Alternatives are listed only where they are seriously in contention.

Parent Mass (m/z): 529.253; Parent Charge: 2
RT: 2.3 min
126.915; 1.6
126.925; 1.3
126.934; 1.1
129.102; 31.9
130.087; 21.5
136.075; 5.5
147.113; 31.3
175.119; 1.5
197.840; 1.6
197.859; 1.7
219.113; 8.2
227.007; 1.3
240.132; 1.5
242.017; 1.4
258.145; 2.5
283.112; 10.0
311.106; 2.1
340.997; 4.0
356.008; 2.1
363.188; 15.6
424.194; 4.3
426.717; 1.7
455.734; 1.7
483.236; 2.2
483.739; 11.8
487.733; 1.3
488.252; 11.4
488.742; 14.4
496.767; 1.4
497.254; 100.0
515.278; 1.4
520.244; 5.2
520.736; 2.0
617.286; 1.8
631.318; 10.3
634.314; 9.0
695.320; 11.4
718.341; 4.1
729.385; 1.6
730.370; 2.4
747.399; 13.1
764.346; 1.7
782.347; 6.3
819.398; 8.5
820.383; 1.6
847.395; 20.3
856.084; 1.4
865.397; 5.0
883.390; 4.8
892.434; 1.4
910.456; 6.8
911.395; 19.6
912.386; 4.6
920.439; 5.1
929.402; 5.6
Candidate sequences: {"M[+15.9949]YIRDSEK": "almost certain, 99%"}
Molecular formula: C44H72N12O16S
Explained intensity: 75%
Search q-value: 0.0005
Order taken from the database: R4-D5
Fragment ions:
  129.102 y1-H2O+
  130.087 y1-NH3+
  136.075 imm(Y)
  147.113 y1+
  258.145 y2-H2O+
  283.112 a2+
  311.106 b2+
  363.188 y3+
  424.194 b3+
  455.734 y7++
  497.254 p-CH4SO++
  520.244 p-H2O++
  520.736 p-NH3++
  617.286 y5-NH3+
  631.318 b5-CH4SO+
  634.314 y5+
  695.320 b5+
  729.385 y6-H2O+
  730.370 y6-NH3+
  747.399 y6+
  764.346 b6-H2O+
  782.347 b6+
  847.395 b7-CH4SO+
  910.456 y7+
  911.395 b7+

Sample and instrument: Digestion protease: trypsin. The fragments were produced by HCD.